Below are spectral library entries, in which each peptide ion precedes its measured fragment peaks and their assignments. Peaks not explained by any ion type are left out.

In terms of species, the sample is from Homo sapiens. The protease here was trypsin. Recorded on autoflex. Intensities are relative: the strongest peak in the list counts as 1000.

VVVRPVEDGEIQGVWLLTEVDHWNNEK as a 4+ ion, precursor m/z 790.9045
456.256: 132 "int(GVWL)"
476.265: 383 "b9++"
636.284: 110 "y10++"
650.427: 224 "b6"
681.364: 252 "b13-NH3++"
689.863: 135 "b13++"
690.317: 123 "y5"
692.830: 257 "y11++"
749.371: 282 "y12++"
779.476: 226 "b7"
786.405: 204 "p-H2O++++"
842.406: 1000 "y13++"
920.451: 718 "y15++"
942.421: 156 "y7"
951.513: 227 "b9"
975.965: 350 "y16-NH3++"
984.480: 655 "y16++"
1041.013: 103 "y17++"
1052.569: 149 "a10"
1062.555: 108 "b10-H2O"
1080.569: 768 "b10"
1193.639: 158 "b11"
1384.651: 164 "y11"
Conf.: 99%